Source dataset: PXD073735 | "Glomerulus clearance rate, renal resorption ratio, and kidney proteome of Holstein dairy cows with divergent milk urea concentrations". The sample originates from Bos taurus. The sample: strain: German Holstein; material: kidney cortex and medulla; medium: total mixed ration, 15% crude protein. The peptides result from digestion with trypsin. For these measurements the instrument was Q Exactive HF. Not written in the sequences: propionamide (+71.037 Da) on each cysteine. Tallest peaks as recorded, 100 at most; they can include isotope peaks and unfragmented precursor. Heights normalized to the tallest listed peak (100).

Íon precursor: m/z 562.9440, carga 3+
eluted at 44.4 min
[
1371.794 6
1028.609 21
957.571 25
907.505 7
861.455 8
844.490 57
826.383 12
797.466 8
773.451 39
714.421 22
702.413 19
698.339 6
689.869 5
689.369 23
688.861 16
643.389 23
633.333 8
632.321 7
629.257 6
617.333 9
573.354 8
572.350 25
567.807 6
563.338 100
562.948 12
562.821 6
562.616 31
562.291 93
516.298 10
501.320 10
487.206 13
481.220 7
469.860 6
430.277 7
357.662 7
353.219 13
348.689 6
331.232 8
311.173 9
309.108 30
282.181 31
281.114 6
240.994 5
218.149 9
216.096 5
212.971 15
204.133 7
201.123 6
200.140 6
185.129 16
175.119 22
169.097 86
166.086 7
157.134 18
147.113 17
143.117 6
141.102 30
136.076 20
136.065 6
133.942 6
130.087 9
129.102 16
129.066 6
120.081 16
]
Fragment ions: 175.119 y1, 430.277 y4, 501.320 y5, 572.350 y6, 643.389 y7, 714.421 y8, 861.455 y9, 826.383 b8, 797.466 y9-CH4SO, 562.948 precursor^3, 573.354 y6 isotope
Likeliest peptide: QGPTNEAQM(ox)AAAAALAR (highly likely)
PTMs: oxidation on M9 | Chemical formula: C68H115N23O25S | Mass error: -3.2 ppm | Backbone bonds with an ion: 7 of 16 | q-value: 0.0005 | Organism: Bos taurus | Precursor neutral mass: 1685.810 Da | Stretches of unproven order: Q1-Q8, A14-A16